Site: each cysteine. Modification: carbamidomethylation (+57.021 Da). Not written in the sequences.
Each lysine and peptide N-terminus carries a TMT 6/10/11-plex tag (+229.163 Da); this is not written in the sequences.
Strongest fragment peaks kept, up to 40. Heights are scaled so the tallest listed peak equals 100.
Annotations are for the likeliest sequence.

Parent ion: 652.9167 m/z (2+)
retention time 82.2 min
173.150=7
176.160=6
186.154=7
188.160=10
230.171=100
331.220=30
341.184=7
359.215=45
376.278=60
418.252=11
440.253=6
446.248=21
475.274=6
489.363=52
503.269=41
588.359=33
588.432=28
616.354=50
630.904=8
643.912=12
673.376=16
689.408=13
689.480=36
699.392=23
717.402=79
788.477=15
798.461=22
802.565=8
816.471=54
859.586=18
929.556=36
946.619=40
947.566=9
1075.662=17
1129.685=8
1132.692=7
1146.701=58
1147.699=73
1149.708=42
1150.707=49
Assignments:
376.278	y1 +K
489.363	y2 +L
588.432	y3 +V
689.480	y4 +T
802.565	y5 +L
859.586	y6 +G
946.619	y7 +S
359.215	b1 +E
446.248	b2 +S
503.269	b3 +G
616.354	b4 +L
717.402	b5 +T
816.471	b6 +V
929.556	b7 +L
699.392	b5-H2O
798.461	b6-H2O
331.220	a1
418.252	a2
475.274	a3
588.359	a4
689.408	a5
788.477	a6
643.912	precursor-H2O²⁺
230.171	intact tag
Likeliest peptide: ESGLTVLK (confidence 99%)
PTMs: only the fixed ones
Chemical formula: C53[13C]8H107N11[15N]2O17
Calculated mass: 1303.8117 Da
Precursor error: +5.5 ppm
Bonds covered: 7 of 7
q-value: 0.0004
Source protein: Flavin reductase like domain-containing protein (Dhaf_2545, B8FV63)
Protein positions: 103-110

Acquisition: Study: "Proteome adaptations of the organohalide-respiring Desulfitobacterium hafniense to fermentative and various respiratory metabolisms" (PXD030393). The biological material was derived from Desulfitobacterium hafniense DCB-2. Conditions of this sample: strain: DCB-2; material: cells; extract: OFF-Gel peptide fraction; fraction: 06. Proteins were proteolysed with trypsin. Precursors were fragmented using HCD; instrument: Orbitrap Fusion Lumos.